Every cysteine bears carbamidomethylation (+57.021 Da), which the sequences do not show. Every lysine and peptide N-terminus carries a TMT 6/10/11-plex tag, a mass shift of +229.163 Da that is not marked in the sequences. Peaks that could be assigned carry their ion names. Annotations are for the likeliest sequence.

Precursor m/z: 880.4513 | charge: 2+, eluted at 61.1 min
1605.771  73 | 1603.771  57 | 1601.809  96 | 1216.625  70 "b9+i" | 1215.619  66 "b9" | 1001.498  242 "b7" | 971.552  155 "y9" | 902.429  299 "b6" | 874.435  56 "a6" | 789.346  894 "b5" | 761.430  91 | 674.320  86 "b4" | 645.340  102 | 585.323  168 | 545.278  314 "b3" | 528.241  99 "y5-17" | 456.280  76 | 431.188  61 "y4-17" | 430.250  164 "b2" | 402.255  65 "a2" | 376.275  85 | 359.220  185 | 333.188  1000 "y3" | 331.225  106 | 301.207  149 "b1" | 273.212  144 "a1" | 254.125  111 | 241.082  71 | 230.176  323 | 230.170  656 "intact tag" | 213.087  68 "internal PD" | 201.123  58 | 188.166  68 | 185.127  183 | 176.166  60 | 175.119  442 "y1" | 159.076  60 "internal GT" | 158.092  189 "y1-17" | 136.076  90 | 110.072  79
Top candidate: AEDEDIVLTPDGTR
P(correct): 0.99
Modified residues: only the fixed ones
Elemental formula: C71[13C]4H123N18[15N]O29
Error: +2.4 ppm
Share of listed intensity explained: 72%
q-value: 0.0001
Measured neutral mass: 1758.888 Da

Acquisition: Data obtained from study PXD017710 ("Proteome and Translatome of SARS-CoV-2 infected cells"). Sample: Homo sapiens. Experimental condition: run type: fraction series; material: cells; fraction: 1. Proteolysis: trypsin. Setup: Q Exactive HF, HCD.